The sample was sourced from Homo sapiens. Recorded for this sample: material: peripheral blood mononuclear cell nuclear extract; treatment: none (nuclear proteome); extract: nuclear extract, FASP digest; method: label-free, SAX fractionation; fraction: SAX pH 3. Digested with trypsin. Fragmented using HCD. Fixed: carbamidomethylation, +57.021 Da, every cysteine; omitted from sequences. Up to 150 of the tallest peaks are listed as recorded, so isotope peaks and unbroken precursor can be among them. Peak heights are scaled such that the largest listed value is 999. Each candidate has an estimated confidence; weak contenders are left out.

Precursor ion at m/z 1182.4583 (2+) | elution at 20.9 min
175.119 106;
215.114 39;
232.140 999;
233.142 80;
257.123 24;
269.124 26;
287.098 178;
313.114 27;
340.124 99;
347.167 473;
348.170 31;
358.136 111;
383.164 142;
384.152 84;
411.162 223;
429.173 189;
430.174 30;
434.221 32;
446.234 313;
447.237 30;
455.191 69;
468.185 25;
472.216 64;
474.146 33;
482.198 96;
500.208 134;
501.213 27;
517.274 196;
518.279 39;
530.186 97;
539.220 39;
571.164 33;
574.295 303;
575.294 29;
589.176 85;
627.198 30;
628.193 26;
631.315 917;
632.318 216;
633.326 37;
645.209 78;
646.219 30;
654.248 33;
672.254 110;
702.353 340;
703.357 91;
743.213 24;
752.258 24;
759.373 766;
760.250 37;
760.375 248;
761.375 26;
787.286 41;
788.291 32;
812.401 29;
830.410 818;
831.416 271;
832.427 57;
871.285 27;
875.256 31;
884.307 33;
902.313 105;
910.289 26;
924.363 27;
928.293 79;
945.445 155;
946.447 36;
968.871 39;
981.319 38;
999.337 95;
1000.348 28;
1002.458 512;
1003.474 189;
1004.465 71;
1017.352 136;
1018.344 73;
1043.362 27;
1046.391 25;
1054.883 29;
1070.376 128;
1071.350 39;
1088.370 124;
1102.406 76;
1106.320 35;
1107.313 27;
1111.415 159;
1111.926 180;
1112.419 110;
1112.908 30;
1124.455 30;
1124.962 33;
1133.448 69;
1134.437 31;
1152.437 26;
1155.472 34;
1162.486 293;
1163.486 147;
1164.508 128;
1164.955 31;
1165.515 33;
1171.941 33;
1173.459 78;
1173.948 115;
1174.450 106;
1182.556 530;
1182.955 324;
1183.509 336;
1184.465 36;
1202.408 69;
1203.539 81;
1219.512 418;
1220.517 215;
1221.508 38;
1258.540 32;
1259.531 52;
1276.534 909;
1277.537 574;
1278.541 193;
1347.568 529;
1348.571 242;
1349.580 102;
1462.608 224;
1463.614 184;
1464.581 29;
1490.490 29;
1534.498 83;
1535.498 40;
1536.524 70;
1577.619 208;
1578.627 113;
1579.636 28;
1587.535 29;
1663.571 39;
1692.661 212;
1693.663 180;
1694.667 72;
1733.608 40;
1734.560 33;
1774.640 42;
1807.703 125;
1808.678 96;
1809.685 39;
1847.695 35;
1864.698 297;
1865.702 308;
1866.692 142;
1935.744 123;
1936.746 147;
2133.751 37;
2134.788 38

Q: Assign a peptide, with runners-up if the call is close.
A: AAGGGDAGDDDDAGGCGDAGAGGAVN[+0.9840]GR, 0.99

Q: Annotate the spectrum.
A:
mz,ion
232.140,y2
631.315,y7
1276.534,y15
830.410,y10
759.373,y9
1277.537,y15 iso1
1347.568,y16
1002.458,y12
347.167,y3
1219.512,y14
702.353,y8
446.234,y4
1865.702,y21 iso1
574.295,y6
1864.698,y21
1162.486,y13
831.416,y10 iso1
760.375,y9 iso1
1348.571,y16 iso1
1462.608,y17
411.162,b6-H2O
632.318,y7 iso1
1220.517,y14 iso1
1692.661,y19
1577.619,y18
517.274,y5
1278.541,y15 iso2
429.173,b6
1463.614,y17 iso1
1111.926,y26^2 iso1
1693.663,y19 iso1
287.098,int(GGGD)
1111.415,y26^2
945.445,y11
1163.486,y13 iso1
1936.746,y22 iso1
1866.692,y21 iso2
1017.352,b12
500.208,b7
1070.376,b13-H2O
1088.370,b13
1935.744,y22
1578.627,y18 iso1
672.254,b9
1112.419,y26^2 iso2
175.119,y1
902.313,b11
1349.580,y16 iso2
482.198,b7-H2O
999.337,b12-H2O
703.357,y8 iso1
1534.498,b18
233.142,y2 iso1
1173.459,precursor-H2O^2
1102.406,y26-H2O^2
1694.667,y19 iso2
1202.408,b15
472.216,a7
787.286,b10
1733.608,b21
1535.498,b18 iso1
539.220,b8-H2O
215.114,y2-NH3
518.279,y5 iso1
633.326,y7 iso2
946.447,y11 iso1
1847.695,y21-NH3
884.307,b11-H2O
654.248,b9-H2O
788.291,b10 iso1
348.170,y3 iso1
430.174,b6 iso1
447.237,y4 iso1
575.294,y6 iso1
1587.535,b19-H2O
1000.348,b12-H2O iso1
1579.636,y18 iso2
501.213,b7 iso1
761.375,y9 iso2
257.123,b4

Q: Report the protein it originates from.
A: B-cell lymphoma/leukemia 11B (BCL11B, Q9C0K0), residues 627 to 654.